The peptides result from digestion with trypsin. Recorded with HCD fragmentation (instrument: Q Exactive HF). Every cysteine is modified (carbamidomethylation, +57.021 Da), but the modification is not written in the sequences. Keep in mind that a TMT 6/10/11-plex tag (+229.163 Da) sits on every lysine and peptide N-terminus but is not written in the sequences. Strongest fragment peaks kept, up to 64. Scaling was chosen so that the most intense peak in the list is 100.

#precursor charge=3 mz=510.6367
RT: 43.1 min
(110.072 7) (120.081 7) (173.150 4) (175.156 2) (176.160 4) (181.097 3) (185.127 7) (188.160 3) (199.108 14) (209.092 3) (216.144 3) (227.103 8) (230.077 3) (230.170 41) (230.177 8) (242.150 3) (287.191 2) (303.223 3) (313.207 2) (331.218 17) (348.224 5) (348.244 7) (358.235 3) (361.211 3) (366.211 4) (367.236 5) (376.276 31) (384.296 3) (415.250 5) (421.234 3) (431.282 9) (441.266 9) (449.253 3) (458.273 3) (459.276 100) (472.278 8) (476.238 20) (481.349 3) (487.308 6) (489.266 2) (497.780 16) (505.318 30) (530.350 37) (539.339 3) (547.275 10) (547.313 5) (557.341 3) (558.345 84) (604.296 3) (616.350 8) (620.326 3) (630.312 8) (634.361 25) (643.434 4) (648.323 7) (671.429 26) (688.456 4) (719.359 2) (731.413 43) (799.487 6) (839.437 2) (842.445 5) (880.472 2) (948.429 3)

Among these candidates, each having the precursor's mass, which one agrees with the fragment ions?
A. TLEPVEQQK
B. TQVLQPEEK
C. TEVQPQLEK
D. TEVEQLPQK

Answer: B
How many b and y ions match? 2 for A, 10 for B, 3 for C and 2 for D.

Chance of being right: 99%
Matched peaks:
- 199.108: internal-PE-CO
- 209.092: internal-PE-H2O
- 227.103: internal-PE
- 230.170: whole tag
- 242.150: internal-LQ
- 303.223: a1
- 331.218: b1
- 366.211: y4²⁺
- 376.276: y1
- 421.234: y5-H2O²⁺
- 431.282: a2
- 441.266: b2-H2O
- 459.276: b2
- 487.308: y2-H2O
- 505.318: y2
- 530.350: a3
- 558.345: b3
- 616.350: y3-H2O
- 634.361: y3
- 643.434: a4
- 671.429: b4
- 731.413: y4
- 799.487: b5
- 842.445: y5-NH3